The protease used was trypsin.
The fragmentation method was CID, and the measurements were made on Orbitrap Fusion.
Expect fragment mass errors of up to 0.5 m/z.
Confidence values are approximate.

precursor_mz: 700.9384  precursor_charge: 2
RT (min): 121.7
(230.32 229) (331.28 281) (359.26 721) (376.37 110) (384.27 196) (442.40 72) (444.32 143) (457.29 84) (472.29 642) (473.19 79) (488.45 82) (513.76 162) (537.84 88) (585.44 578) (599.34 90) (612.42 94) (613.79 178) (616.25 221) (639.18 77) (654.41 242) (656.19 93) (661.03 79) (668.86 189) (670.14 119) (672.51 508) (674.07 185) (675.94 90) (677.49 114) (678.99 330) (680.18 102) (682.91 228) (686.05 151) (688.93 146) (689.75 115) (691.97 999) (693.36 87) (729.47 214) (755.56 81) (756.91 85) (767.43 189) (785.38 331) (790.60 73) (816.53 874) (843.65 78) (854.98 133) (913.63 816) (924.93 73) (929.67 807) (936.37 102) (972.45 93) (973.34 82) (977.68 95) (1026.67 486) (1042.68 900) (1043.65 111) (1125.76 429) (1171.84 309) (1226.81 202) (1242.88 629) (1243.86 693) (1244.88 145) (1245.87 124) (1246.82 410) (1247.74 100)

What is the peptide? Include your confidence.
  [TMT6plex]-ELLSIQLVTR (confidence 99%)

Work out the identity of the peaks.
| m/z | ion |
|---|---|
| 488.45 | y4+ |
| 729.47 | y6+ |
| 816.53 | y7+ |
| 929.67 | y8+ |
| 1042.68 | y9+ |
| 359.26 | b1+ |
| 472.29 | b2+ |
| 585.44 | b3+ |
| 672.51 | b4+ |
| 913.63 | b6+ |
| 1026.67 | b7+ |
| 1125.76 | b8+ |
| 1226.81 | b9+ |
| 599.34 | y5-NH3+ |
| 654.41 | b4-H2O+ |
| 767.43 | b5-H2O+ |
| 331.28 | a1+ |
| 444.32 | a2+ |
| 691.97 | prec-H2O++ |
| 473.19 | b2+ 13C |
| 1043.65 | y9+ 13C |

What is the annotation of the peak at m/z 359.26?
The m/z 359.26 peak is b1+, meaning the first residue (E), charge 1+.

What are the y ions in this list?
y4, y6, y7, y8 and y9.

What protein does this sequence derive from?
Acid phosphatase (PAPYR_5979, A0ABQ8UIP0), residues 16 to 25.

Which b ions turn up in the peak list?
b1, b2, b3, b4, b6, b7, b8 and b9.